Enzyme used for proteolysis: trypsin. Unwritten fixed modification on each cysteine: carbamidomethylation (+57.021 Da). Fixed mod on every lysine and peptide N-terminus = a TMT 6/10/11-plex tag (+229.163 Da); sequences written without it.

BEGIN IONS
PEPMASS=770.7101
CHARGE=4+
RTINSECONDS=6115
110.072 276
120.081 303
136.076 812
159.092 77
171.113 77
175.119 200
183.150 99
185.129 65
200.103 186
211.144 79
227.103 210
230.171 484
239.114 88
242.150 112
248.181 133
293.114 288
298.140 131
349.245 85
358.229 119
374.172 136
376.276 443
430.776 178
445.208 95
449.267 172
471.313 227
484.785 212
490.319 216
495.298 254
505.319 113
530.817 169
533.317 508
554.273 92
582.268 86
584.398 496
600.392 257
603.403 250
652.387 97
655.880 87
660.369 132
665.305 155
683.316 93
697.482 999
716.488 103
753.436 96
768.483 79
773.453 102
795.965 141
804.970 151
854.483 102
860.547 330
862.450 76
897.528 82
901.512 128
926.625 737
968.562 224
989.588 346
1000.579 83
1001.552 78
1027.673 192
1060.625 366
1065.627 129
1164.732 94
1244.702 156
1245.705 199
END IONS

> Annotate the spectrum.
376.276 y1 +K; 490.319 y2 +N; 603.403 y3 +L; 716.488 y4 +I; 926.625 y6 +PL; 1027.673 y7 +T; 1164.732 y8 +H; 804.970 y12^2+; 358.229 b1 +Q; 471.313 b2 +I; 584.398 b3 +L; 697.482 b4 +L; 860.547 b5 +Y; 989.588 b6 +E; 1060.625 b7 +A; 795.965 y12-H2O^2+; 171.113 int. LG; 183.150 int. PL-CO; 185.129 int. AL; 200.103 int. GAA; 211.144 int. PL; 227.103 int. PE; 239.114 int. HT; 242.150 int. ALG; 293.114 int. YE; 374.172 int. PEF; 445.208 int. PEFA; 582.268 int. PEFAH; 683.316 int. PEFAHT; 110.072 imm(H); 120.081 imm(F); 136.076 imm(Y); 230.171 intact tag

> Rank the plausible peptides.
QILLYEALGAAVPEFAHTPLILNK
Estimated confidence: 99%
Probably co-isolated: AVSLPAEAIASAFTTFEK (3+, m/z 771.11): 505.319 y2; 600.392 b4; 652.387 y3; 753.436 y4; 768.483 b6; 854.483 y5; 897.528 b7; 968.562 b8; 1001.552 y6